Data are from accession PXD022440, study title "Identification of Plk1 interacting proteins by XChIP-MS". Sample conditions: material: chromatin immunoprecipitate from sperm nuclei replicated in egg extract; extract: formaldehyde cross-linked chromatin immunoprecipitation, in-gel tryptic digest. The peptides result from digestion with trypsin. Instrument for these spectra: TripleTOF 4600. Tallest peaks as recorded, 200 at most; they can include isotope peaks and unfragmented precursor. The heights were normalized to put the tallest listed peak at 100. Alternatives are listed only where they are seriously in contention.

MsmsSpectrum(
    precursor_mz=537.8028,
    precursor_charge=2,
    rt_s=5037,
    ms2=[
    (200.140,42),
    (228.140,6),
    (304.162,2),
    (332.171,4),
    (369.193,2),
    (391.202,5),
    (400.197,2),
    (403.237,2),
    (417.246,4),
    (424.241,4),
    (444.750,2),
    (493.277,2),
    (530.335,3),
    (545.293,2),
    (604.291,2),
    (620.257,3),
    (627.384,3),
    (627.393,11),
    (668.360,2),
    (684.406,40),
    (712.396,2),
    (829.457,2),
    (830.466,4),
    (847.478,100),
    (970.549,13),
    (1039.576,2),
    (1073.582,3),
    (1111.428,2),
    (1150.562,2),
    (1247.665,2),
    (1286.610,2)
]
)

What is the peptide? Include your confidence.
NIYGPILER, probability 0.99

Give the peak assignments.
200.140 a2
228.140 b2
304.162 y2
391.202 b3
417.246 y3
424.241 y7 2+
530.335 y4
627.384 y5
684.406 y6
829.457 y7-H2O
847.478 y7

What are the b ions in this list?
b2 and b3.

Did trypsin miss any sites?
None were missed.